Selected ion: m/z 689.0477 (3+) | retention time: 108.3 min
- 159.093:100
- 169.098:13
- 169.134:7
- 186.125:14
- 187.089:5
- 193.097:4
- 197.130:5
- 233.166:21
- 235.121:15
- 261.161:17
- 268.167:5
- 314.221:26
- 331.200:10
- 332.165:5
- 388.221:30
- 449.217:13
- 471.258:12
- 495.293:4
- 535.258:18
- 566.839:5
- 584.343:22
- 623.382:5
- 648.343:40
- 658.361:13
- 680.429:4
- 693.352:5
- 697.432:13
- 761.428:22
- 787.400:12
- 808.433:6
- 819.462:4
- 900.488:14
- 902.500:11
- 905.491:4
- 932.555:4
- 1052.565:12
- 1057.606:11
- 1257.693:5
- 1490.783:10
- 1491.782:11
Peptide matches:
1. FLVPHVDPFILEYK(cam)YK | possible
2. FLVPHVDPFILEYKYK(cam) | unlikely
Same sequence; the site is what is uncertain.
Neutral mass: 2064.121 Da
Fragment assignments (top candidate): 495.293 [y(3) +K(cam)YK] | 658.361 [y(4) +Y] | 787.400 [y(5) +E] | 900.488 [y(6) +L] | 1257.693 [y(9) +PFI] | 261.161 [b(2) +FL] | 808.433 [b(7)] | 905.491 [b(8) +P] | 1052.565 [b(9) +F] | 233.166 [a(2)]

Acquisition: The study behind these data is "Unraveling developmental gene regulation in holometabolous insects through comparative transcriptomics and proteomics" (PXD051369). Organism: Bombyx mori. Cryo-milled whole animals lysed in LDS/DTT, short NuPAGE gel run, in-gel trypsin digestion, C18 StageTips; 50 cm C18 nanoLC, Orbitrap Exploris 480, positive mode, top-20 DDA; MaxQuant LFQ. Sample details: material: whole animal; time: egg, freshly laid (white); stage: egg. Protease for the digest: trypsin. Acquisition details: instrument Orbitrap Exploris 480, fragmentation HCD.